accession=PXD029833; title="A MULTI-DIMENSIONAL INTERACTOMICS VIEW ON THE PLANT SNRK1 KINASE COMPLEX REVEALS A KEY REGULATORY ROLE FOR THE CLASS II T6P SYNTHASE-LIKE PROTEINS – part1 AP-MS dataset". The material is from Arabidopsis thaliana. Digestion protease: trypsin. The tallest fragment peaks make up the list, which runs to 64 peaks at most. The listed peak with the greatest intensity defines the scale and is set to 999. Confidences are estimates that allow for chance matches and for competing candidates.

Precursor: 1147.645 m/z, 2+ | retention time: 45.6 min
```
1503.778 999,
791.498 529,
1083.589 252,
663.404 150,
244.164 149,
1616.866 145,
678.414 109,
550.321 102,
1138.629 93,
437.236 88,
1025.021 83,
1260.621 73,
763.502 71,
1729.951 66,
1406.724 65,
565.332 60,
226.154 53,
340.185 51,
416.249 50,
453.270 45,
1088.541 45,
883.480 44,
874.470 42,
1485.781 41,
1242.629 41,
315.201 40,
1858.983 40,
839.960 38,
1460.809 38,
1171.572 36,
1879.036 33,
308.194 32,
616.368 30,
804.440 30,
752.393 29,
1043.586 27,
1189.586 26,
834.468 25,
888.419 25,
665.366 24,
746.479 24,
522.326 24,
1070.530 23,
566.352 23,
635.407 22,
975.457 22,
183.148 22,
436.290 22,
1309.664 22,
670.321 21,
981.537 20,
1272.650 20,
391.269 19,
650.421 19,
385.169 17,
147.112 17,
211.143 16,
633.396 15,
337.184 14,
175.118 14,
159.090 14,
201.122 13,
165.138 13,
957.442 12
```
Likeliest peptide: KPPIEILPPGMSSIFASITAPK [99%]
Formula: C107H176N24O29S
Theoretical neutral mass: 2293.2756 Da
Intensity explained: 86%
Bond coverage: 16 of 21
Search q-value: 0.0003
Measured neutral mass: 2293.275 Da
Fragment annotation:
```
1503.778 999 y15,
791.498 529 b7,
1083.589 252 y21^2,
663.404 150 internal PPIEIL,
244.164 149 y2,
1616.866 145 y16,
678.414 109 b6,
550.321 102 internal PPIEI,
1138.629 93 p-18^2,
437.236 88 internal PPIE,
1025.021 83 none,
1260.621 73 none,
763.502 71 a7,
1729.951 66 y17,
1406.724 65 y14,
565.332 60 b5,
226.154 53 b2,
340.185 51 internal PIE,
416.249 50 y4,
453.270 45 internal PIEI,
1088.541 45 none,
883.480 44 b17^2,
874.470 42 b17-18^2,
1485.781 41 y15-18,
1242.629 41 none,
315.201 40 y3,
1858.983 40 y18,
839.960 38 b16^2,
1460.809 38 b14,
1171.572 36 none,
1879.036 33 b18,
308.194 32 internal PPI,
616.368 30 y6,
804.440 30 b15^2,
752.393 29 y15^2,
1043.586 27 none,
1189.586 26 none,
834.468 25 y8,
888.419 25 none,
665.366 24 b13-18^2,
746.479 24 none,
522.326 24 none,
1070.530 23 none,
566.352 23 internal PIEIL,
635.407 22 none,
975.457 22 none,
183.148 22 internal PI-28,
436.290 22 b4,
1309.664 22 y13,
670.321 21 none,
981.537 20 b19-18^2,
1272.650 20 none,
391.269 19 none,
650.421 19 a6,
385.169 17 none,
147.112 17 y1,
211.143 16 internal PI,
633.396 15 none,
337.184 14 none,
175.118 14 none,
159.090 14 none,
201.122 13 internal SI,
165.138 13 none,
957.442 12 none
```